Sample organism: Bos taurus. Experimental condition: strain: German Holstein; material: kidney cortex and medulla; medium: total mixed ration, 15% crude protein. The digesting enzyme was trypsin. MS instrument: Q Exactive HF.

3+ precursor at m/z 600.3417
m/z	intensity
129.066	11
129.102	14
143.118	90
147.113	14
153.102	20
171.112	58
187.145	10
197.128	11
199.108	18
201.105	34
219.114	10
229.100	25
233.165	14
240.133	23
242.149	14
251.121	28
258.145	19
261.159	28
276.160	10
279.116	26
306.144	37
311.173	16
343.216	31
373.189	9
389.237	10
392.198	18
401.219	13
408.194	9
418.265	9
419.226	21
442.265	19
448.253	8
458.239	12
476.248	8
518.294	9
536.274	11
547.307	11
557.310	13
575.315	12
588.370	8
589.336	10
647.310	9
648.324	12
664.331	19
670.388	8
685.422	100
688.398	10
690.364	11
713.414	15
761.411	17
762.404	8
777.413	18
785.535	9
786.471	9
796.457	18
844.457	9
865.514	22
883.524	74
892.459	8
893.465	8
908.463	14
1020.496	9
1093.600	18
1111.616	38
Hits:
1) GISAFLVPMPTPGLTLGK [99%]
Modifications: none; Calculated mass: 1798.0063 Da; Precursor error: -1.7 ppm; Cleavages seen: 11 of 17; Residues the ladder does not order: G1-I2, A4-F5, P8-M9, G13-L14, T15-G17
Ions assigned: 129.10 y1-H2O; 143.12 a2; 147.11 y1; 153.10 b2-H2O; 171.11 b2; 197.13 int(VP); 199.11 int(PT); 201.11 int(PM-CO); 219.11 int(AF); 229.10 int(PM); 233.17 int(FL-CO); 240.13 b3-H2O; 258.15 b3; 261.16 int(FL); 306.14 int(SAF); 311.17 b4-H2O; 343.22 y7++; 418.27 y4; 419.23 int(ISAF); 442.27 y9++; 448.25 a5; 458.24 b5-H2O; 476.25 b5; 547.31 y11-H2O++; 588.37 y6; 589.34 b6; 670.39 b7-H2O; 685.42 y7; 688.40 b7; 786.47 y8; 865.51 y9-H2O; 883.52 y9; 1093.60 y11-H2O; 1111.62 y11